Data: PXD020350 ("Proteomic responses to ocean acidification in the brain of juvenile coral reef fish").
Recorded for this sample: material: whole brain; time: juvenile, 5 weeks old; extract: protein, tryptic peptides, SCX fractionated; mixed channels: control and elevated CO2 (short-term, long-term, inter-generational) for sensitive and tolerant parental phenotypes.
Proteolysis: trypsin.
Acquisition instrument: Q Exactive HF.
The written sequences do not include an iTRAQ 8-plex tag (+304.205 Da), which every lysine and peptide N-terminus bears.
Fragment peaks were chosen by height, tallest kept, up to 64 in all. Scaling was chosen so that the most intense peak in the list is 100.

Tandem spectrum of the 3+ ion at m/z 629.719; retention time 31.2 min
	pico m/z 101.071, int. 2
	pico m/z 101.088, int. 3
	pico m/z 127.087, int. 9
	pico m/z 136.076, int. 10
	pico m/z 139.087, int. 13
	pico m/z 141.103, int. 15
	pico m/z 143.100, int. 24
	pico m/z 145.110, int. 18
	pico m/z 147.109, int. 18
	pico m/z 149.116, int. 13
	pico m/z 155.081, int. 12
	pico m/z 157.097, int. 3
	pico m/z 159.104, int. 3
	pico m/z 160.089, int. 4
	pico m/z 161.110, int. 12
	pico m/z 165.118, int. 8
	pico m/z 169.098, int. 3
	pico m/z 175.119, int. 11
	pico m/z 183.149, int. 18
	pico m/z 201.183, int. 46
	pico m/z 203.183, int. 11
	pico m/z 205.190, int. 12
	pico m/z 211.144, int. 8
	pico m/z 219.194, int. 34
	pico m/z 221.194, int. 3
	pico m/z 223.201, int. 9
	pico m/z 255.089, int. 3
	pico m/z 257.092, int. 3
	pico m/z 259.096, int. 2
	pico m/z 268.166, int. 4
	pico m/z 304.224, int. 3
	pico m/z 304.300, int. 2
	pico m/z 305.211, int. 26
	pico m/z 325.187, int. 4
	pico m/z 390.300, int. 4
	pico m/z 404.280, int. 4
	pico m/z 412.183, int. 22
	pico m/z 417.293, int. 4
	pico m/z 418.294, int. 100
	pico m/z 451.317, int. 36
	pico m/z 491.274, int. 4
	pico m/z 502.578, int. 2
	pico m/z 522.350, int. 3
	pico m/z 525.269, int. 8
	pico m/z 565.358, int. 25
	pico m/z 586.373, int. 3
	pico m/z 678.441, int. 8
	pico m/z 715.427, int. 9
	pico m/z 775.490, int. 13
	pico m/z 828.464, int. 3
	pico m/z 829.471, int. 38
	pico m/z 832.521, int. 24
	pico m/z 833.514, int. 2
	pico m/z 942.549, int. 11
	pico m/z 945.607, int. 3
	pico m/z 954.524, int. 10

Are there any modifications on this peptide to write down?
Negative.

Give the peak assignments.
- 451.317: y(1) +K
- 565.358: y(2) +N
- 678.441: y(3) +L
- 775.490: y(4) +P
- 832.521: y(5) +G
- 945.607: y(6) +L
- 418.294: b(1) +I
- 715.427: b(4) +PAE
- 829.471: b(5) +N
- 942.549: b(6) +I
- 390.300: a(1)
- 268.166: int LGP
- 325.187: int PLN
- 412.183: int PAEN
- 305.211: intact tag

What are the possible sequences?
IPAENILGPLNK - 0.99

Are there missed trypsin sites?
None were missed.